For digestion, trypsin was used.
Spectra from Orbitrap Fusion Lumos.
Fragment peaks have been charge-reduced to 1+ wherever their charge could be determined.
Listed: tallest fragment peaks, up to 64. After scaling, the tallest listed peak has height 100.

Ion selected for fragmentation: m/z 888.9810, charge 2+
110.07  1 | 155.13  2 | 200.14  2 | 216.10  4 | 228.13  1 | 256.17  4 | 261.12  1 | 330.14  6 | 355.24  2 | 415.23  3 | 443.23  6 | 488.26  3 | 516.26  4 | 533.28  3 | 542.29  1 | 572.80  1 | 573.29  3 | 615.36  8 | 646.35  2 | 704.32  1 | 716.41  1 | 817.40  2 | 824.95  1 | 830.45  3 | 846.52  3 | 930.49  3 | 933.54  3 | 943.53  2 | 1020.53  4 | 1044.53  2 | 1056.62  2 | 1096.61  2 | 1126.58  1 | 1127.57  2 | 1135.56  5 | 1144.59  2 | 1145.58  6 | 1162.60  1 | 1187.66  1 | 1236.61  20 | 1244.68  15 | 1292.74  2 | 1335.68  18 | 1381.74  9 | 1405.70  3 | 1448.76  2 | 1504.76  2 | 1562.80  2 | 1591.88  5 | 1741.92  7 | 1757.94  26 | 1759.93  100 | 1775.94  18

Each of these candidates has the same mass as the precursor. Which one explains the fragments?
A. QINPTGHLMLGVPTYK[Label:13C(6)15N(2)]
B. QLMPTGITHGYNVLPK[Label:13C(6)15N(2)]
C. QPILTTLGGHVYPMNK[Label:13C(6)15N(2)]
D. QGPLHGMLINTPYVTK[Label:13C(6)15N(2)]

D.

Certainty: secure
Peak identities: y1 +K[Label:13C(6)15N(2)] (155.13) | y2 +T (256.17) | y3 +V (355.24) | y5 +PY (615.36) | y6 +T (716.41) | y7 +N (830.45) | y8 +I (943.53) | y9 +L (1056.62) | y10 +M (1187.66) | y11 +G (1244.68) | y12 +H (1381.74) | y14 +PL (1591.88) | y15^2 +G (824.95) | b5 (533.28) | b11 (1162.60) | b5-17 (516.26) | b7-17 (704.32) | b8-17 (817.40) | b9-17 (930.49) | b10-17 (1044.53) | b11-18 (1144.59) | b11-17 (1145.58) | b11-18^2 (572.80) | b13-17 (1405.70) | b14-17 (1504.76) | immonium H (110.07)